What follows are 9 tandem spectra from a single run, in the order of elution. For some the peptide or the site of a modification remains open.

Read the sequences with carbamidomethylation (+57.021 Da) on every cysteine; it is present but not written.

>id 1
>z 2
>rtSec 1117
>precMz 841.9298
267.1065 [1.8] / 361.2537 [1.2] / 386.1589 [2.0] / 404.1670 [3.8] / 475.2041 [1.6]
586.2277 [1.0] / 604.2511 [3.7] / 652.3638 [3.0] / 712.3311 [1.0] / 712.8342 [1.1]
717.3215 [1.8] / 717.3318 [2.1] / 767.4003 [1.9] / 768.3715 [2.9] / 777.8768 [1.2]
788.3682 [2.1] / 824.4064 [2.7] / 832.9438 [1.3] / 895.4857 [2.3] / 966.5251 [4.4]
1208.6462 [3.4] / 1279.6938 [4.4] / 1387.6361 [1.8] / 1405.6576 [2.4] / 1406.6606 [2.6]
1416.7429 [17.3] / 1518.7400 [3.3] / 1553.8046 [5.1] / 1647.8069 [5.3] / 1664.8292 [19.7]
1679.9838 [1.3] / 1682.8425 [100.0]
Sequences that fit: {"EHHAEIAKDGSFTIK": 0.99}
Modified residues: none | Mass error: +1.6 ppm | Bonds covered: 10 of 14 | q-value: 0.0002 | Source protein: Uronate isomerase (uxaC, Q8XAI7) | Residues: 165-179 | Precursor neutral mass: 1681.845 Da | Peptide ends: one end was not made by the enzyme
Assigned peaks: {"652.3638": "y6+", "767.4003": "y7+", "895.4857": "y8+", "966.5251": "y9+", "1208.6462": "y11+", "1279.6938": "y12+", "1416.7429": "y13+", "1553.8046": "y14+", "267.1065": "b2+", "404.1670": "b3+", "475.2041": "b4+", "604.2511": "b5+", "717.3318": "b6+", "788.3682": "b7+", "712.3311": "b13++", "386.1589": "b3-H2O+", "586.2277": "b5-H2O+", "1405.6576": "b13-H2O+", "1518.7400": "b14-H2O+", "1682.8425": "parent+", "712.8342": "b13++ isotope", "1406.6606": "b13-H2O+ isotope"}

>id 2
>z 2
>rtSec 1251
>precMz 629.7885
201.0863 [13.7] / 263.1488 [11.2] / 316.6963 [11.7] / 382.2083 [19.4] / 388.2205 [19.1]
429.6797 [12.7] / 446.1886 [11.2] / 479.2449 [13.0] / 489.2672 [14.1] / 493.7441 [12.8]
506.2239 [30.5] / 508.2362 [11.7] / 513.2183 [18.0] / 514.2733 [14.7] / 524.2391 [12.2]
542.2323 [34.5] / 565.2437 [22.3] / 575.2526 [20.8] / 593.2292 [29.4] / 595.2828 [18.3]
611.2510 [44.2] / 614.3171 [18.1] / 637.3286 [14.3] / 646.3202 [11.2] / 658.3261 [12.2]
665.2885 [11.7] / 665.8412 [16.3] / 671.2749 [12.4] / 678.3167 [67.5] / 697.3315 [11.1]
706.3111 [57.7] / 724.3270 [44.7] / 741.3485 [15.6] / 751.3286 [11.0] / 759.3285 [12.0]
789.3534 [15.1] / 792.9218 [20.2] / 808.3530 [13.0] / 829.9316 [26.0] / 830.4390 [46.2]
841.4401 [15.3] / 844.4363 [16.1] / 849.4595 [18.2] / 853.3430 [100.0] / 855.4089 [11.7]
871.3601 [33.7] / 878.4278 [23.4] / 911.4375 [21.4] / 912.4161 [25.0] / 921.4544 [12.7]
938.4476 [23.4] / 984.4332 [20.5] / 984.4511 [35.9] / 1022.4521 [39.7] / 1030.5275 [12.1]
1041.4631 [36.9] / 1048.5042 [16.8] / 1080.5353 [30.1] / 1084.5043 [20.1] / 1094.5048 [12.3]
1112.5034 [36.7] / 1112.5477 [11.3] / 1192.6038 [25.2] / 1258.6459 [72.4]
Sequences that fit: {"EAEGSHIM[Oxidation]LGAQ": 0.99}
Modified residues: oxidation on M8 | Mass error: -2.8 ppm | Bonds covered: 7 of 11 | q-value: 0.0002 | Source protein: Triosephosphate isomerase (tpiA, P0A860) | Residues: 53-64 | Precursor neutral mass: 1257.562 Da | Peptide ends: one end was not made by the enzyme
Assigned peaks: {"388.2205": "y4+", "201.0863": "b2+", "611.2510": "b6+", "724.3270": "b7+", "871.3601": "b8+", "984.4511": "b9+", "1041.4631": "b10+", "1112.5034": "b11+", "855.4089": "y8-NH3+", "911.4375": "y9-H2O+", "912.4161": "y9-NH3+", "593.2292": "b6-H2O+", "706.3111": "b7-H2O+", "853.3430": "b8-H2O+", "1048.5042": "b11-CH4SO+", "1094.5048": "b11-H2O+", "1084.5043": "a11+"}

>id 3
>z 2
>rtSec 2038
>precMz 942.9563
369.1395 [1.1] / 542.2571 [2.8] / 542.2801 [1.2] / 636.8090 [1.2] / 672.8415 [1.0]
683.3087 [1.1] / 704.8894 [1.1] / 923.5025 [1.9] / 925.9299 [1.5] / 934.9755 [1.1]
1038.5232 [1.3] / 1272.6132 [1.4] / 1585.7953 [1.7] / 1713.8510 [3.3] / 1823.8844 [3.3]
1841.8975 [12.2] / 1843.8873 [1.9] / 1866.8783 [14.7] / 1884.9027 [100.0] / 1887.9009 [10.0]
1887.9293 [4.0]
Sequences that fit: {"[Carbamyl]-QQEIAFSDKLYAADSR": 0.40}
Precursor neutral mass: 1883.898 Da
Assigned peaks: {"923.5025": "y8+", "1038.5232": "y9+", "1272.6132": "y11+", "636.8090": "y11++", "1585.7953": "y14+", "1713.8510": "y15+", "542.2571": "b4+", "1884.9027": "parent+"}

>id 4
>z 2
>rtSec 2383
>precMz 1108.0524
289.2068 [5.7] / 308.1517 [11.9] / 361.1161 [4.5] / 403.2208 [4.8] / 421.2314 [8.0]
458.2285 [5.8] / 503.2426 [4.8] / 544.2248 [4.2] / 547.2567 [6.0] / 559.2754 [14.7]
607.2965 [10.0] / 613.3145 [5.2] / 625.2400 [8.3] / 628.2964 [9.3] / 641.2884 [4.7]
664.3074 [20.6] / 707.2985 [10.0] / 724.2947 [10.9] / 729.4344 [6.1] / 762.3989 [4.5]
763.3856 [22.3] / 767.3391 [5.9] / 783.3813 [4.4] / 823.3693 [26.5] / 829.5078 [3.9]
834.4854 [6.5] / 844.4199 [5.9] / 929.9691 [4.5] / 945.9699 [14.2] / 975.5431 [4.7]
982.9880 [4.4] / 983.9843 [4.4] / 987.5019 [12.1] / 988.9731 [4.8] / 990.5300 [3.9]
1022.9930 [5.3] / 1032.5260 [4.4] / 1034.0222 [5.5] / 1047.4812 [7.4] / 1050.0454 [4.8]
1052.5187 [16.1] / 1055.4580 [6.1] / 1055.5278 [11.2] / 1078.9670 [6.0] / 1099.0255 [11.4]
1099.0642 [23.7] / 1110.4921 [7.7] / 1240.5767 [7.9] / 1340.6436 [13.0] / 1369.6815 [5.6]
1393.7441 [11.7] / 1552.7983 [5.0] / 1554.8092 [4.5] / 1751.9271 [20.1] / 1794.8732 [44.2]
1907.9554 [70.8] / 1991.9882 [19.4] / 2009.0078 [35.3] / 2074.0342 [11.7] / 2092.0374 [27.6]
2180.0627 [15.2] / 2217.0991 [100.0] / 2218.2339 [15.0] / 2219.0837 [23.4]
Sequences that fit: {"VACETYVKTGMVLVGGEITTS": 0.99}
Modified residues: only the fixed ones | Mass error: -0.4 ppm | Bonds covered: 12 of 20 | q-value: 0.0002 | Source protein: S-adenosylmethionine synthase (metK, P0A819) | Residues: 40-60 | Precursor neutral mass: 2214.090 Da | Peptide ends: one end was not made by the enzyme
Assigned peaks: {"421.2314": "y4+", "607.2965": "y6+", "664.3074": "y7+", "763.3856": "y8+", "975.5431": "y10+", "1022.9930": "y19++", "724.2947": "b6+", "823.3693": "b7+", "1052.5187": "b9+", "1240.5767": "b11+", "1794.8732": "b17+", "1907.9554": "b18+", "2009.0078": "b19+", "1055.5278": "b20++", "403.2208": "y4-H2O+", "945.9699": "b18-NH3++", "1991.9882": "b19-NH3+", "2092.0374": "b20-H2O+", "1099.0642": "parent-H2O++", "361.1161": "int(ACE)"}

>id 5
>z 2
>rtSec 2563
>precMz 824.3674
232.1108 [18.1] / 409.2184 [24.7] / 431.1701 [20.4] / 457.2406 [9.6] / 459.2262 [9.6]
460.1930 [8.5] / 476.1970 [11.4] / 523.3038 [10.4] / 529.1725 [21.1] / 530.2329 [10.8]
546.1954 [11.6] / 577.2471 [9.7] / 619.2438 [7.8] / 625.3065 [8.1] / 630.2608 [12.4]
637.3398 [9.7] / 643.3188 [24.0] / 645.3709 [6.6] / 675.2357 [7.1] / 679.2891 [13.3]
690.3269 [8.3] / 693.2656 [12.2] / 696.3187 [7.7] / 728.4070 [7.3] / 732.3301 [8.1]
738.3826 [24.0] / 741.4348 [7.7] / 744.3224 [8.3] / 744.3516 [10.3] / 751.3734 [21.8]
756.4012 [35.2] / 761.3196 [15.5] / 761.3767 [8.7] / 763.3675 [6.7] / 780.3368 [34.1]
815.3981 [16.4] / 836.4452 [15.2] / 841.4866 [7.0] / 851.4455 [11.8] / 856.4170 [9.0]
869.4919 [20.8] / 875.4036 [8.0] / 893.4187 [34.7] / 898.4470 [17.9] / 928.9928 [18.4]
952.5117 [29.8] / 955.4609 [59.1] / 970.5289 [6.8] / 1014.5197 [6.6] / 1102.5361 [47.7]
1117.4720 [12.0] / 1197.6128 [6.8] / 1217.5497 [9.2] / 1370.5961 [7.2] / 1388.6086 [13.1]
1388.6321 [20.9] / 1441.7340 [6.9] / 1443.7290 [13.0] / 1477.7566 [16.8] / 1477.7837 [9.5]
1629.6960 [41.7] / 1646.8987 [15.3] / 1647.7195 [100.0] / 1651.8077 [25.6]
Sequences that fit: {"CVGNDFGFNDIFSR": 0.99}
Modified residues: only the fixed ones | Mass error: +3.3 ppm | Bonds covered: 9 of 13 | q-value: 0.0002 | Source protein: Phosphoheptose isomerase (gmhA, P63225) | Residues: 90-103 | Precursor neutral mass: 1646.720 Da | Peptide ends: one end was not made by the enzyme
Assigned peaks: {"409.2184": "y3+", "637.3398": "y5+", "751.3734": "y6+", "898.4470": "y7+", "955.4609": "y8+", "1102.5361": "y9+", "1217.5497": "y10+", "1388.6321": "y12+", "744.3516": "y13++", "431.1701": "b4+", "546.1954": "b5+", "693.2656": "b6+", "1370.5961": "y12-H2O+", "529.1725": "b5-NH3+", "232.1108": "a2+", "1647.7195": "parent+"}

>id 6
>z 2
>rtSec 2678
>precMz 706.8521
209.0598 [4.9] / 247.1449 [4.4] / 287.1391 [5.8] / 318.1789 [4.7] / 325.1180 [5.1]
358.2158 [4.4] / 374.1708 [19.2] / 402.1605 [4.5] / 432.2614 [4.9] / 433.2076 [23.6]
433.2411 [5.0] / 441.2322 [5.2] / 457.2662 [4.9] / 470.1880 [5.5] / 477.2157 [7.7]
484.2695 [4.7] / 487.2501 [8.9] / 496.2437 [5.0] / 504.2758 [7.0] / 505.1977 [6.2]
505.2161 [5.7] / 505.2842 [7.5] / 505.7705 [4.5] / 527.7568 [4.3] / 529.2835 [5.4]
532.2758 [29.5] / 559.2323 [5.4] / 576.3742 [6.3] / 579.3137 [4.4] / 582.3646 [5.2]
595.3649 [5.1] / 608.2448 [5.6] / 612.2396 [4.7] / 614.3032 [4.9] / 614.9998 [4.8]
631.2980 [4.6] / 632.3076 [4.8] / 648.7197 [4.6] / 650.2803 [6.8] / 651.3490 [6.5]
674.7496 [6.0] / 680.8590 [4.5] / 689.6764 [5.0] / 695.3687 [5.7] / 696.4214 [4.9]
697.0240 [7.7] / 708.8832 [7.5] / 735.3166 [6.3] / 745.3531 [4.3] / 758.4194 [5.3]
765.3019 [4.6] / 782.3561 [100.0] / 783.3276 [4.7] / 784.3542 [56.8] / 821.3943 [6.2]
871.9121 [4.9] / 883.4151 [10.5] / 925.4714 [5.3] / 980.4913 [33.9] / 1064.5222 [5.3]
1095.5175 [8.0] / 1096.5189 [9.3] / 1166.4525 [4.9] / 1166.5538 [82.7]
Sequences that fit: {"FVADVVPFEMMK": 0.85}
Modified residues: none | Mass error: +1.2 ppm | Bonds covered: 5 of 11 | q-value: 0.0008 | Source protein: D-mannonate oxidoreductase (uxuB, P39160) | Residues: 280-291 | Precursor neutral mass: 1411.690 Da | Peptide ends: one end was not made by the enzyme
Assigned peaks: {"782.3561": "y6+", "980.4913": "y8+", "1095.5175": "y9+", "1166.5538": "y10+", "247.1449": "b2+", "318.1789": "b3+", "433.2076": "b4+", "532.2758": "b5+", "374.1708": "int(PFE)", "1096.5189": "y9+ isotope"}

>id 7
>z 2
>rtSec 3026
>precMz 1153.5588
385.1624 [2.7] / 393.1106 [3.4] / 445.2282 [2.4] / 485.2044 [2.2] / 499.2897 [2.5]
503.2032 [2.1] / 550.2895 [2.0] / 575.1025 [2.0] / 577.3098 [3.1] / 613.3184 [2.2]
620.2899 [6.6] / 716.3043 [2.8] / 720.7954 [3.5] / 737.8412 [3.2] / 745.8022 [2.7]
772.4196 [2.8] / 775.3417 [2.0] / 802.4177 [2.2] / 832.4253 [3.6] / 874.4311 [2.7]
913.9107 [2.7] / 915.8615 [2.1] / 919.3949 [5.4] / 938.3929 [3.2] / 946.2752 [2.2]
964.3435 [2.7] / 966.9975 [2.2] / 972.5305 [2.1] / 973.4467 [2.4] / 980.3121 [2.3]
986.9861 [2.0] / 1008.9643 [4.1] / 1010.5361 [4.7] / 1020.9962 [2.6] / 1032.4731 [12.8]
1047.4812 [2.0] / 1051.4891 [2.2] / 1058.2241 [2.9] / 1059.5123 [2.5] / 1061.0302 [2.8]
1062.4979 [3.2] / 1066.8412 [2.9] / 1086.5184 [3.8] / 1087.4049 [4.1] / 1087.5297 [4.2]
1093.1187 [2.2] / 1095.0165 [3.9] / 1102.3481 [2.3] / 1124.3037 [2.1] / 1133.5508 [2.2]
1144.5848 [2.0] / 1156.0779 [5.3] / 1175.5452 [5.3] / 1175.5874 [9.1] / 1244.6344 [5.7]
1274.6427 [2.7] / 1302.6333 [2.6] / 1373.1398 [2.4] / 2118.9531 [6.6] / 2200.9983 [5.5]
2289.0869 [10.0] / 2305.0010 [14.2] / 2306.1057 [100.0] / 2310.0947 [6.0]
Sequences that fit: {"RAEGDGEGFIVIDDLVDTGGTAV": 0.90}
Modified residues: none | Mass error: -1.9 ppm | Bonds covered: 9 of 22 | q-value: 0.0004 | Source protein: Xanthine-guanine phosphoribosyltransferase (gpt, P0A9M6) | Residues: 76-98 | Precursor neutral mass: 2305.103 Da | Peptide ends: one end was not made by the enzyme
Assigned peaks: {"620.2899": "y7+", "832.4253": "y9+", "1062.4979": "y11+", "1175.5874": "y12+", "1274.6427": "y13+", "919.3949": "b9+", "1032.4731": "b10+", "1244.6344": "b12+", "737.8412": "b14++", "1008.9643": "b20++", "1059.5123": "b21++", "1095.0165": "b22++", "1086.5184": "b22-NH3++", "2306.1057": "parent+"}

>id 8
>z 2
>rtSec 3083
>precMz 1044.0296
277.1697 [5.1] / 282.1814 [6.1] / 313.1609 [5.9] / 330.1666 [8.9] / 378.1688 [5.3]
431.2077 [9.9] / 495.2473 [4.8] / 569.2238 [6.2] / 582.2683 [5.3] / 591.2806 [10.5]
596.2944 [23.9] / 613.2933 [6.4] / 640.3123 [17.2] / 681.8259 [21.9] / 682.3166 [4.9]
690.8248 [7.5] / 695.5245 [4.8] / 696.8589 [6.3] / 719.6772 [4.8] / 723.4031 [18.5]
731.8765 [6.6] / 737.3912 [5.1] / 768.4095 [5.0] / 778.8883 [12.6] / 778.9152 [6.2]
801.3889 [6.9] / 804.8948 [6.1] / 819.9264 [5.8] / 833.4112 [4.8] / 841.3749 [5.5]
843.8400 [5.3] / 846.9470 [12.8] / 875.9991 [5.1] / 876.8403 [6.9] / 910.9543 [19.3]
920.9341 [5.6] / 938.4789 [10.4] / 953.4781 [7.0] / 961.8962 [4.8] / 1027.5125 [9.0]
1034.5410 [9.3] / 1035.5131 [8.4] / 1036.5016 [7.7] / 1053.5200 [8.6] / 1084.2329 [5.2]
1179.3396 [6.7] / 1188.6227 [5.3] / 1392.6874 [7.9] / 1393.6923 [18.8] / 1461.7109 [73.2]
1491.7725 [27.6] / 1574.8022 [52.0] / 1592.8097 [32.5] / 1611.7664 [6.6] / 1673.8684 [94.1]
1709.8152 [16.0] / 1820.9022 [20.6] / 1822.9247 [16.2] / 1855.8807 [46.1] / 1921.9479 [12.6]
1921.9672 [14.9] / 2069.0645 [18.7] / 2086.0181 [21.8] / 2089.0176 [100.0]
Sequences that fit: {"IVPPSASATNDPLEVTVETF": 0.90}
Modified residues: none | Mass error: -1.1 ppm | Bonds covered: 8 of 19 | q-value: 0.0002 | Source protein: Mannitol-1-phosphate 5-dehydrogenase (mtlD, Q8XDG9) | Residues: 160-179 | Precursor neutral mass: 2086.045 Da | Peptide ends: one end was not made by the enzyme
Assigned peaks: {"495.2473": "y4+", "596.2944": "y5+", "1034.5410": "y9+", "723.4031": "b8+", "938.4789": "b10+", "1053.5200": "b11+", "1392.6874": "b14+", "1491.7725": "b15+", "1592.8097": "b16+", "1820.9022": "b18+", "1921.9672": "b19+", "378.1688": "y3-H2O+", "1036.5016": "b11-NH3+", "1574.8022": "b16-H2O+", "1673.8684": "b17-H2O+", "1035.5131": "parent-NH3++", "330.1666": "int(EVT)"}

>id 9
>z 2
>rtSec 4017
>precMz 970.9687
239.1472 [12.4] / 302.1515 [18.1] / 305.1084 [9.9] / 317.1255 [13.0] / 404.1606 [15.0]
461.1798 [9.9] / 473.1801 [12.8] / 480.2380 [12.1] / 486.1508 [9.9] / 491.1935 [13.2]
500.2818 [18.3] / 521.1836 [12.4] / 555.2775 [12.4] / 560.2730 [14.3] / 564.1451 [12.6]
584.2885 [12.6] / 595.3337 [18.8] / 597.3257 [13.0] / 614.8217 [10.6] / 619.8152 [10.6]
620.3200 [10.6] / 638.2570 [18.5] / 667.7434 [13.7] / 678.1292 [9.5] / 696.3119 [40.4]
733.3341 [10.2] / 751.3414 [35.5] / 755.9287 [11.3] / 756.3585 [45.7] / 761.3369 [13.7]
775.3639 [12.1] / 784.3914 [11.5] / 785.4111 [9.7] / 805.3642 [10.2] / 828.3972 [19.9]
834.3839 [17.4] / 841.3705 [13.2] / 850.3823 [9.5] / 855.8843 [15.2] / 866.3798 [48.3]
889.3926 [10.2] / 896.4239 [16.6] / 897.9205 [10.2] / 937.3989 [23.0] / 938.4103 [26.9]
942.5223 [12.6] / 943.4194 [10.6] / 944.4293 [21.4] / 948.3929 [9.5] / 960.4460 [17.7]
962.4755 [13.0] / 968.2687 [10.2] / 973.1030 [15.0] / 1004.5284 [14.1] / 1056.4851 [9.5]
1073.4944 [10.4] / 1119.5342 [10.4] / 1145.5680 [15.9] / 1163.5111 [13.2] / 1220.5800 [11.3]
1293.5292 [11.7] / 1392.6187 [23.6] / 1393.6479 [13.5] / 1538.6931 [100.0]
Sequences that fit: {"SCGVSFLDAPEEVFATVL": 0.90}
Modified residues: only the fixed ones | Mass error: -0.5 ppm | Bonds covered: 8 of 17 | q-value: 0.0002 | Source protein: Putrescine-binding periplasmic protein PotF (potF, P31133) | Residues: 174-191 | Precursor neutral mass: 1939.923 Da | Peptide ends: one end was not made by the enzyme
Assigned peaks: {"1004.5284": "y9+", "404.1606": "b4+", "491.1935": "b5+", "638.2570": "b6+", "751.3414": "b7+", "866.3798": "b8+", "937.3989": "b9+", "1163.5111": "b11+", "1538.6931": "b14+", "473.1801": "b5-H2O+", "733.3341": "b7-H2O+", "938.4103": "b9+ isotope"}

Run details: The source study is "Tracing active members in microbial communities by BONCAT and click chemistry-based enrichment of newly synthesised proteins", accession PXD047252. The study covers Saccharomyces cerevisiae and Escherichia coli str. K-12 substr. W3110. Recorded for this sample: extract: newly synthesised protein eluate (amino acid-blocked streptavidin beads). The digestion used trypsin. The instrument used was Bruker Daltonics timsTOF series.